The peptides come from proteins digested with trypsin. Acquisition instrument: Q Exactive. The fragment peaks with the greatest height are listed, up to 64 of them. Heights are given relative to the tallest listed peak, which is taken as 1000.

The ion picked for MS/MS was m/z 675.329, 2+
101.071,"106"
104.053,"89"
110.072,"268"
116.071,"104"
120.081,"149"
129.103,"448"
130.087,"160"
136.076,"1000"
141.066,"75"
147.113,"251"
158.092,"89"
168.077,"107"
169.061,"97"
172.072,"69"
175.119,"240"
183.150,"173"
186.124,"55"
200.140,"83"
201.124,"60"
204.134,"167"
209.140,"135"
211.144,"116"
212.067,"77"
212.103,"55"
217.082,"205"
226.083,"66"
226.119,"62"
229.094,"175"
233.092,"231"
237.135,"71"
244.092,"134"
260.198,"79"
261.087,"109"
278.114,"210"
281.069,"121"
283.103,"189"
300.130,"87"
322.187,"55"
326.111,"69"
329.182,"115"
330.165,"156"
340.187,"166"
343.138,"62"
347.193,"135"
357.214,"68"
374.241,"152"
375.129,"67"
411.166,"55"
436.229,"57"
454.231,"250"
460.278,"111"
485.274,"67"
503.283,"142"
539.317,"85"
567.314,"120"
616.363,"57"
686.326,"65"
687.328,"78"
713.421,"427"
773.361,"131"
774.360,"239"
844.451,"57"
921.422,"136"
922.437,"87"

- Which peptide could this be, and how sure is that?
    YNNNMPIENIK (very strong)

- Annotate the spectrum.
  136.076: Imm-Y, 129.103: y1-H2O, 713.421: y6, 147.113: y1, 454.231: int PIEN, 278.114: b2, 340.187: int PIE, 130.087: y1-NH3, 374.241: y3, 503.283: y4, 567.314: int PIENI, 261.087: b2-NH3, 104.053: Imm-M, 260.198: y2, 357.214: y6++, 375.129: b3-NH3, 485.274: y4-H2O, 343.138: int NNN, 616.363: y5

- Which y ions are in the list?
  y1, y2, y3, y4, y5 and y6.

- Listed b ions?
  b2.

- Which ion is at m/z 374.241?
  The m/z 374.241 peak is y3, meaning the last 3 residues (NIK), charge 1+.

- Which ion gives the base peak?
  The peak at m/z 136.076 is the ion Imm-Y, which here means the immonium ion of tyrosine.